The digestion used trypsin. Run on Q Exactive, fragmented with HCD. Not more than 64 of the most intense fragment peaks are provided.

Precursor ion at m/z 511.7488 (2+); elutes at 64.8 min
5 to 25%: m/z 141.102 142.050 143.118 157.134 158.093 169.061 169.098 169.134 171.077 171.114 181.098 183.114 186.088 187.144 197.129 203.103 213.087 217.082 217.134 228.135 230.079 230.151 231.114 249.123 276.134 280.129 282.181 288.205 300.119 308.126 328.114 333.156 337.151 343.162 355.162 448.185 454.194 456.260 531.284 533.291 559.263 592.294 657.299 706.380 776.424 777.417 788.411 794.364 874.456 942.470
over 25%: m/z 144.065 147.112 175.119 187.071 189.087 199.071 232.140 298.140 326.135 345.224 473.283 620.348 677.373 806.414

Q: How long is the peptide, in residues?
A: Residues: 9.

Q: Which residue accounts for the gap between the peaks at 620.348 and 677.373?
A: The spacing comes out at 57.025. That corresponds to glycine (G), residue mass 57.021.

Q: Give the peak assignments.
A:
143.118  int. IG-CO
158.093  y1-NH3
169.061  int. EG-H2O
171.114  int. IG
175.119  y1
187.071  int. EG
189.087  a2
199.071  b2-H2O
217.082  b2
232.140  y2
276.134  int. FQ
328.114  b3-H2O
333.156  int. GFQ
345.224  y3
456.260  y4-NH3
473.283  y4
620.348  y5
677.373  y6
788.411  y7-H2O
806.414  y7

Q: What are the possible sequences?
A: DTEGFQIGR (99%)

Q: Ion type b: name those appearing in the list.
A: b2.